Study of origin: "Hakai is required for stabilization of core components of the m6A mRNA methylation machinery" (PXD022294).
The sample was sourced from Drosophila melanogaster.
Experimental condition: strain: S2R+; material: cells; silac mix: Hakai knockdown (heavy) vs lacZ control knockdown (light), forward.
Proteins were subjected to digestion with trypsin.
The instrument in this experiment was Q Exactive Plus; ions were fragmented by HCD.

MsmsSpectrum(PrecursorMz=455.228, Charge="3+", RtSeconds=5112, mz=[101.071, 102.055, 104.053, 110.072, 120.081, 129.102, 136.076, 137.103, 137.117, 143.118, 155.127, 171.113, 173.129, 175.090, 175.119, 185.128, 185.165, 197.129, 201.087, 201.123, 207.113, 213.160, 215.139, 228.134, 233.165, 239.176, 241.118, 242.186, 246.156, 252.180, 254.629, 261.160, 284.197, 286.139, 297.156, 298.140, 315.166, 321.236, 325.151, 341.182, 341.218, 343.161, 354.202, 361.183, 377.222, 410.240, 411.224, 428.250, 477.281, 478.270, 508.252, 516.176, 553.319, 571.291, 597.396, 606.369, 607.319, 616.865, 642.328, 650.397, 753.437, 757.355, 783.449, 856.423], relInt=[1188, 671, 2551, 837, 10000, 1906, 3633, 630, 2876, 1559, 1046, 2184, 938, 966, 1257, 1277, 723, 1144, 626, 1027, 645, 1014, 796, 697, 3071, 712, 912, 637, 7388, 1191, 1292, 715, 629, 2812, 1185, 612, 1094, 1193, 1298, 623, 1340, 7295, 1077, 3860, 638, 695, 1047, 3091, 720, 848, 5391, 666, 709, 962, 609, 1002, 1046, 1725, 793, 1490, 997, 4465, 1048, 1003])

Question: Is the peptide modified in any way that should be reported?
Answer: Yes, record N-ethylmaleimide on C4.

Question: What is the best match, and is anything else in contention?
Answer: KLTC(+125.05)ADVFDAR
Estimated confidence: 99%

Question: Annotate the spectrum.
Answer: immonium F (120.081), y1 (175.119), b2 (242.186), y2 (246.156), y4^2 (254.629), int. ADV (286.139), y3 (361.183), y4 (508.252), int. TC(+125.05)AD (516.176), b4 (571.291), y5 (607.319), b5 (642.328), b6 (757.355), b7 (856.423)